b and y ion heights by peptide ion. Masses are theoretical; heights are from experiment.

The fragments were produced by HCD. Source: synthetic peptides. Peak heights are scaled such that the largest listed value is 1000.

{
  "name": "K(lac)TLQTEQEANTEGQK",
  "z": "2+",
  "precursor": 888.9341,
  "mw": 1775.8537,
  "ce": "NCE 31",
  "x": [147.113, 275.171, 302.171, 332.193, 415.255, 461.235, 515.756, 543.314, 562.283, 644.361, 676.326, 681.810, 738.352, 747.363, 773.404, 876.406, 1004.464, 1030.505, 1133.507, 1234.555, 1316.633, 1362.613, 1475.697, 1576.745],
  "int": [315, 243, 1000, 475, 776, 328, 25, 285, 284, 343, 417, 20, 42, 512, 136, 207, 289, 34, 239, 613, 27, 119, 135, 13],
  "annotation": ["y1", "y2", "b2", "y3", "b3", "y4", "b8^2", "b4", "y5", "b5", "y6", "y12^2", "y13^2", "y7", "b6", "y8", "y9", "b8", "y10", "y11", "b11", "y12", "y13", "y14"]
}

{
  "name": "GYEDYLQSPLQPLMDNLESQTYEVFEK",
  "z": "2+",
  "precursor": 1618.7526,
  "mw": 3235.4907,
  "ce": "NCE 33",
  "x": [147.113, 221.092, 276.155, 350.135, 423.224, 465.162, 522.292, 628.225, 651.335, 741.309, 814.398, 915.446, 956.400, 1130.536, 1259.579, 1601.733, 1942.910],
  "int": [301, 446, 398, 278, 1000, 667, 489, 384, 410, 561, 326, 456, 428, 531, 413, 302, 442],
  "annotation": ["y1", "b2", "y2", "b3", "y3", "b4", "y4", "b5", "y5", "b6", "y6", "y7", "b8", "y9", "y10", "y13", "y16"]
}

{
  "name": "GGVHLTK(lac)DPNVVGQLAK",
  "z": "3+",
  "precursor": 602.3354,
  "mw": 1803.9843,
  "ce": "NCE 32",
  "x": [115.050, 147.113, 214.119, 218.150, 308.195, 331.234, 357.729, 383.216, 440.730, 459.293, 463.277, 464.262, 489.256, 516.314, 546.278, 565.309, 595.812, 615.382, 645.346, 671.372, 673.857, 714.451, 765.425, 794.428, 796.444, 828.494, 845.978, 874.489, 880.452, 925.547, 977.505, 1040.573, 1091.548, 1190.616, 1341.737, 1474.765],
  "int": [5, 228, 89, 178, 35, 143, 6, 73, 168, 46, 267, 276, 80, 835, 111, 152, 167, 1000, 331, 3, 6, 316, 184, 45, 7, 173, 7, 3, 834, 131, 23, 26, 159, 52, 2, 2],
  "annotation": ["b2", "y1", "b3", "y2", "y6^2", "y3", "y7^2", "b7^2", "b8^2", "y4", "y9^2", "b5", "b9^2", "y5", "b10^2", "b6", "b11^2", "y6", "b12^2", "y12^2", "b13^2", "y7", "b7", "b15^2", "y14^2", "y8", "y15^2", "y16^2", "b8", "y9", "b9", "y10", "b10", "b11", "y12", "b14"]
}

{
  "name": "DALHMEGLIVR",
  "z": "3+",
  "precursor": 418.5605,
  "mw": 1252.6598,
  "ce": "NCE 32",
  "x": [175.119, 187.071, 194.139, 250.681, 274.187, 387.271, 437.214, 477.763, 500.355, 534.305, 557.377, 568.255, 569.824, 686.420, 697.297, 754.319, 817.460, 867.403, 954.519],
  "int": [462, 434, 56, 34, 533, 1000, 203, 398, 70, 166, 386, 132, 44, 157, 50, 427, 213, 36, 27],
  "annotation": ["y1", "b2", "y3^2", "y4^2", "y2", "y3", "b4", "y8^2", "y4", "y9^2", "y5", "b5", "y10^2", "y6", "b6", "b7", "y7", "b8", "y8"]
}

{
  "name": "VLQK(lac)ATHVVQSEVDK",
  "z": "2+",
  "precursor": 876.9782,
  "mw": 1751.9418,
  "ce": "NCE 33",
  "x": [147.113, 213.160, 262.140, 341.218, 361.208, 490.251, 541.334, 577.283, 612.372, 705.341, 706.873, 770.902, 804.410, 827.444, 850.478, 903.478, 949.547, 1040.537, 1048.615, 1141.585, 1176.674, 1212.622, 1392.748, 1412.738, 1491.817, 1606.844],
  "int": [594, 378, 1000, 504, 589, 161, 349, 494, 159, 306, 188, 200, 760, 253, 401, 446, 555, 749, 577, 752, 189, 726, 291, 404, 179, 172],
  "annotation": ["y1", "b2", "y2", "b3", "y3", "y4", "b4", "y5", "b5", "y6", "y12^2", "y13^2", "y7", "y14^2", "b7", "y8", "b8", "y9", "b9", "y10", "b10", "y11", "b12", "y12", "b13", "b14"]
}

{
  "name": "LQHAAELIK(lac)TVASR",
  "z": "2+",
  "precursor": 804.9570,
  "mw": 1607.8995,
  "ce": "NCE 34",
  "x": [175.119, 242.150, 262.151, 333.188, 379.209, 432.257, 450.246, 521.283, 533.304, 650.326, 684.386, 733.420, 748.415, 763.410, 846.504, 876.494, 959.588, 1076.610, 1088.631, 1159.668, 1230.705, 1367.764],
  "int": [133, 93, 32, 76, 389, 57, 134, 87, 124, 114, 548, 254, 11, 89, 271, 44, 321, 14, 388, 1000, 891, 321],
  "annotation": ["y1", "b2", "y2", "y3", "b3", "y4", "b4", "b5", "y5", "b6", "y12^2", "y6", "y13^2", "b7", "y7", "b8", "y8", "b9", "y9", "y10", "y11", "y12"]
}

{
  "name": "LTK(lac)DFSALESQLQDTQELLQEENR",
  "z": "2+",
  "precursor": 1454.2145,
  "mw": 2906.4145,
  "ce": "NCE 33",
  "x": [175.119, 418.204, 547.247, 675.306, 788.390, 901.474, 1030.516, 1259.623, 1374.650, 1502.708],
  "int": [502, 463, 950, 1000, 946, 617, 453, 452, 565, 436],
  "annotation": ["y1", "y3", "y4", "y5", "y6", "y7", "y8", "y10", "y11", "y12"]
}

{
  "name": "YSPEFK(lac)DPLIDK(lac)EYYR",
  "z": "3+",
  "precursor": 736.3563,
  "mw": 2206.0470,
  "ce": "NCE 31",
  "x": [175.119, 251.103, 338.182, 415.706, 470.208, 477.198, 501.246, 624.266, 630.288, 634.830, 824.383, 830.404, 939.409, 945.431, 1058.515, 1149.546, 1171.599, 1268.652, 1383.679, 1859.906],
  "int": [449, 178, 87, 132, 112, 127, 273, 56, 543, 101, 95, 146, 375, 656, 1000, 14, 187, 203, 32, 18],
  "annotation": ["y1", "b2", "y2", "y5^2", "b7^2", "b4", "y3", "b5", "y4", "y9^2", "b6", "y5", "b7", "y6", "y7", "b9", "y8", "y9", "y10", "y13"]
}

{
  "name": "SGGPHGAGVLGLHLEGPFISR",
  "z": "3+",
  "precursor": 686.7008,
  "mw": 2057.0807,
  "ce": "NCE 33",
  "x": [145.061, 175.119, 202.082, 262.151, 311.141, 375.235, 436.194, 445.728, 493.215, 528.285, 564.253, 570.799, 613.338, 619.356, 621.274, 676.378, 691.862, 720.342, 747.925, 783.444, 805.420, 811.954, 833.426, 842.434, 880.484, 890.448, 918.504, 1003.532, 1055.563, 1225.669],
  "int": [38, 368, 42, 44, 75, 38, 123, 66, 86, 497, 87, 593, 114, 181, 95, 798, 220, 252, 43, 94, 982, 245, 145, 48, 112, 456, 1000, 886, 311, 82],
  "annotation": ["b2", "y1", "b3", "y2", "b8^2", "y3", "b5", "b11^2", "b6", "y9^2", "b7", "b13^2", "y11^2", "y5", "b8", "y6", "b15^2", "b9", "y14^2", "y15^2", "y7", "y16^2", "b10", "b18^2", "y17^2", "b11", "y8", "b12", "y9", "y11"]
}

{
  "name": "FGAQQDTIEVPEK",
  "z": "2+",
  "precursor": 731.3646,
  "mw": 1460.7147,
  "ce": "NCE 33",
  "x": [147.113, 205.097, 276.134, 276.155, 373.208, 404.193, 472.277, 601.319, 714.403, 815.451, 930.478, 1058.536, 1089.521, 1186.574, 1186.595],
  "int": [248, 279, 135, 61, 1000, 94, 189, 171, 187, 96, 213, 154, 30, 36, 36],
  "annotation": ["y1", "b2", "b3", "y2", "y3", "b4", "y4", "y5", "y6", "y7", "y8", "y9", "b10", "b11", "y10"]
}